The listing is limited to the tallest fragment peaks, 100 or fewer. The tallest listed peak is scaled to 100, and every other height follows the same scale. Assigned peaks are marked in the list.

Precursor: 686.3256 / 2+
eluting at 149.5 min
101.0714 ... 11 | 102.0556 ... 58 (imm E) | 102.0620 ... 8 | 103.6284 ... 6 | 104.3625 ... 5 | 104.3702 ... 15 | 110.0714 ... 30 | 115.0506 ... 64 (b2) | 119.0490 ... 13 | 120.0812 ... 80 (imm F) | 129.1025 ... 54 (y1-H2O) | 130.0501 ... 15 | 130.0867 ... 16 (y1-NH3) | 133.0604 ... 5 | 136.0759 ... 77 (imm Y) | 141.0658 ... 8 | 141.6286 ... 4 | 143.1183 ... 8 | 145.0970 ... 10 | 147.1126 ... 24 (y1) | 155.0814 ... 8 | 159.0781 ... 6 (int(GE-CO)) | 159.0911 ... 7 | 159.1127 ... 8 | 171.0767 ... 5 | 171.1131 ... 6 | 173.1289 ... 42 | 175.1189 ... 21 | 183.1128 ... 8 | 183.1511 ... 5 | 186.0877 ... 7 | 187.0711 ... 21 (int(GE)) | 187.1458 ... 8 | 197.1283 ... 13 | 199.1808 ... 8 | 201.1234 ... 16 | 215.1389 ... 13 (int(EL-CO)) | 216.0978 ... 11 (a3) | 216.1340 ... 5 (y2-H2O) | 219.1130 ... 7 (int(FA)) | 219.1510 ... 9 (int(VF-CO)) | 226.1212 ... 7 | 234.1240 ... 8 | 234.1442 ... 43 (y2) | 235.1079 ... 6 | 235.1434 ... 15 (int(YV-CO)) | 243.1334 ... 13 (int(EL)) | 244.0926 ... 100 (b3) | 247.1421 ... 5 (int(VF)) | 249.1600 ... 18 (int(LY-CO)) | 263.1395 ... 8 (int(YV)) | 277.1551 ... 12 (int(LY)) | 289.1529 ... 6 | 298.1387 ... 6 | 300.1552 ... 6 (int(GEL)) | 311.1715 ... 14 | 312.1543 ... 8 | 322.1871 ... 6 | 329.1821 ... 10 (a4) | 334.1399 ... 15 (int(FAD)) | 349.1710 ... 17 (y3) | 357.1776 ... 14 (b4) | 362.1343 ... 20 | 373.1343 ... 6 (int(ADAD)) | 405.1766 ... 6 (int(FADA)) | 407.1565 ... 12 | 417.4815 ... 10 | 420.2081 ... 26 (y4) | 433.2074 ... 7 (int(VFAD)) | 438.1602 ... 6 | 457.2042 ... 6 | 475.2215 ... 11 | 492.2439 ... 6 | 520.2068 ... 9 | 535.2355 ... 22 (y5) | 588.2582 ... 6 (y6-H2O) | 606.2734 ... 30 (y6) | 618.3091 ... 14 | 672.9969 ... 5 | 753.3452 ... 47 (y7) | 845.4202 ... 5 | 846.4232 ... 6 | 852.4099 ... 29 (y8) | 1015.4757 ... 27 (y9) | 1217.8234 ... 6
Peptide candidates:
1) GGELYVFADADSK (99%)
Monoisotopic mass: 1370.6354 Da | Matched intensity: 66% | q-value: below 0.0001 | Order not shown by the fragments: none

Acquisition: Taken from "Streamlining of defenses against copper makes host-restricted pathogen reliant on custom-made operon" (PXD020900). Sample organism: Bordetella bronchiseptica. Sample details: material: cells; medium: Stainer-Scholte medium. The peptides result from digestion with trypsin. Data were collected on Q Exactive.